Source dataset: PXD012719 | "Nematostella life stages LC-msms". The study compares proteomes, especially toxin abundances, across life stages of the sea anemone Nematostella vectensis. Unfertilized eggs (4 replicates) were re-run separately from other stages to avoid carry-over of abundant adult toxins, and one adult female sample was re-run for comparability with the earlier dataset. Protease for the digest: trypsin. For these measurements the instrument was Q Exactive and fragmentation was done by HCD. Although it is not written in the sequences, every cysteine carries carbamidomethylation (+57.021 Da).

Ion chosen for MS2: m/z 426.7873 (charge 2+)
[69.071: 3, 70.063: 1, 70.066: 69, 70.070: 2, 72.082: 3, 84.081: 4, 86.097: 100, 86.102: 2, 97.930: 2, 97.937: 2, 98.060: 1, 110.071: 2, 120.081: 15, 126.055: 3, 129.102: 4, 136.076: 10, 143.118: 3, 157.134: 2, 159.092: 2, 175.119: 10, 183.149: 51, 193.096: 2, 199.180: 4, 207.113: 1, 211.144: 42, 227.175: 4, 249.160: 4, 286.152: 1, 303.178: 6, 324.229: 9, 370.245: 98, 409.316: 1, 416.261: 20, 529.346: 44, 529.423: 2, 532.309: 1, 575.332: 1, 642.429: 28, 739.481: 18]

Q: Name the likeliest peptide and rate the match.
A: IPLLLQR (very high)

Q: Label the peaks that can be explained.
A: {"70.066": "imm P", "86.097": "imm L/I", "175.119": "y1", "183.149": "a2", "199.180": "internal-LL-CO", "211.144": "b2", "227.175": "internal-LL", "286.152": "y2-NH3", "303.178": "y2", "324.229": "b3", "370.245": "y6++", "416.261": "y3", "529.346": "y4", "642.429": "y5", "739.481": "y6"}

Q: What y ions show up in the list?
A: y1, y2, y3, y4, y5 and y6.

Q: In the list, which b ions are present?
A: b2 and b3.